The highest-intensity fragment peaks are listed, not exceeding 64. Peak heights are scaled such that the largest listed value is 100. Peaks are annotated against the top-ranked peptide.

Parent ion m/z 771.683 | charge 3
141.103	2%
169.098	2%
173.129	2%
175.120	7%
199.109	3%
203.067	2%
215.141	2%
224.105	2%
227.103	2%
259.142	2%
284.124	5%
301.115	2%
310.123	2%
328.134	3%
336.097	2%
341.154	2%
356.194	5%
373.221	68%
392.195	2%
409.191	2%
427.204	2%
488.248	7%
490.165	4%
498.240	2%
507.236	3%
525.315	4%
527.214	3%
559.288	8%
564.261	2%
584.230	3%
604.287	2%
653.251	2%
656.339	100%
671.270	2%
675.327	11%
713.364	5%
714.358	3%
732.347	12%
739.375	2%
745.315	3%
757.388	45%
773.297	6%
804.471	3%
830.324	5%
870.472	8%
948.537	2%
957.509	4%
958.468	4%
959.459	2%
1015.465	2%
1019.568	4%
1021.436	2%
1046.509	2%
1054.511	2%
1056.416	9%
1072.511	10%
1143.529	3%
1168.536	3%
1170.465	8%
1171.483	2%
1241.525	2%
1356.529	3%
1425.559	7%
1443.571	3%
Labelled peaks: y1 +R at 175.120; y3 +PT at 373.221; y4 +D at 488.248; y5 +A at 559.288; y6 +P at 656.339; y7 +T at 757.388; y8 +L at 870.472; y9 +S at 957.509; b2 +AP at 169.098; b3 +S[+79.9663] at 336.097; b8 at 830.324; b10 +PE at 1056.416; b12 +GG at 1170.465; b14 +AD at 1356.529; b15 +S at 1443.571; y2-NH3 at 259.142; y3-NH3 at 356.194; y7-H2O at 739.375; y10-H2O at 1054.511; b5-H3PO4 at 392.195; b7-H3PO4 at 675.327; b8-H3PO4 at 732.347; b11-H3PO4 at 1015.465; b13-H3PO4 at 1143.529; b15-H2O at 1425.559; a2 at 141.103; int TP at 199.109; int DS at 203.067; int LT at 215.141; int PE at 227.103; int GPE at 284.124; int GGAD at 301.115; int PEGGAD at 527.214
Putative IDs:
1. APS[+79.9663]PGPWGPEGGADSLTPADPTR: 0.99
PTMs: phosphorylation on S3
Formula: C97H146N27O37P
Intensity explained: 79%
Backbone bonds with an ion: 13 of 22
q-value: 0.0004
Organism: Mus musculus
Measured neutral mass: 2312.027 Da
Order taken from the database: A1-P2, P4-G8, P9-E10, A13-D14, P21-T22

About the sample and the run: Sample: Mus musculus. The digesting enzyme was trypsin. Mass spectrometer used: Q Exactive HF.